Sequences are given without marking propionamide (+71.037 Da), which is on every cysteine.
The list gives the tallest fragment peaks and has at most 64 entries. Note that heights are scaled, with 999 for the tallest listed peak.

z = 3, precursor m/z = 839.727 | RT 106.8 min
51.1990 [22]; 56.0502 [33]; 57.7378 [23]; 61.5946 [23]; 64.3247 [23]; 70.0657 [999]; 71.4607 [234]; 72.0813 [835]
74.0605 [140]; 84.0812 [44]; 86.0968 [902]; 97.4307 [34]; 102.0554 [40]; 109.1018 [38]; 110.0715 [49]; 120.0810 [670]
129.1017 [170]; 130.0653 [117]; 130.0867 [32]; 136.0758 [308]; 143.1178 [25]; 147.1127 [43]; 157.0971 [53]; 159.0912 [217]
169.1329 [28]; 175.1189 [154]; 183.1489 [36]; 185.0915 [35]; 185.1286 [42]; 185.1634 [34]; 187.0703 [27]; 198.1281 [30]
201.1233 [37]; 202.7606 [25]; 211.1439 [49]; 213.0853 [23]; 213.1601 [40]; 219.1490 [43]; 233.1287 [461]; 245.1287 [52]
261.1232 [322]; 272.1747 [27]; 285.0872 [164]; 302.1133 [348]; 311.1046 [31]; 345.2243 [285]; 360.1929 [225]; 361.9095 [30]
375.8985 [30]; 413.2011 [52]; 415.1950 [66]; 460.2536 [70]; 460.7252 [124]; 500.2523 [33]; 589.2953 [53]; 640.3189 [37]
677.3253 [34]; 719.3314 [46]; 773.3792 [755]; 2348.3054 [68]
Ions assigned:
- 175.1189: y1 +R
- 345.2243: y3 +GL
- 460.2536: y4 +N[Deamidated]
- 589.2953: y5 +E
- 773.3792: y7 +PS
- 460.7252: y8^2 +F
- 640.3189: y11^2 +PYV
- 302.1133: b2 +WD
- 415.1950: b3 +L
- 157.0971: internal PS-CO
- 183.1489: internal LP-CO
- 185.0915: internal PS
- 201.1233: internal LS
- 211.1439: internal LP
- 233.1287: internal PY-CO
- 245.1287: internal FP
- 261.1232: internal PY
- 311.1046: internal M[Oxidation]Y
- 360.1929: internal PYV
- 413.2011: internal PLSD
- 70.0657: immonium P
- 72.0813: immonium V
- 74.0605: immonium T
- 86.0968: immonium L/I
- 102.0554: immonium E
- 120.0810: immonium F
- 136.0758: immonium Y
- 159.0912: immonium W
What it could be:
1. WDLPLSDM[Oxidation]YTPYVFPSEN[Deamidated]GLR [90%]
Modified residues: oxidation on M8 and deamidation on N18 | Matched intensity: 82% | Bonds covered: 9 of 20 | Taxon: Escherichia coli | Observed mass: 2516.159 Da

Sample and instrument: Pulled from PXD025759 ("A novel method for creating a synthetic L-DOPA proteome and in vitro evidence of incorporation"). Sample species: Homo sapiens. Conditions of this sample: strain: SH-SY5Y; material: cell lysate tryptic digest (pooled, untreated cells); treatment: tyrosinase conversion; dose: tyrosinase:peptide 1:1. Digestion: trypsin. Acquisition was done on Q Exactive.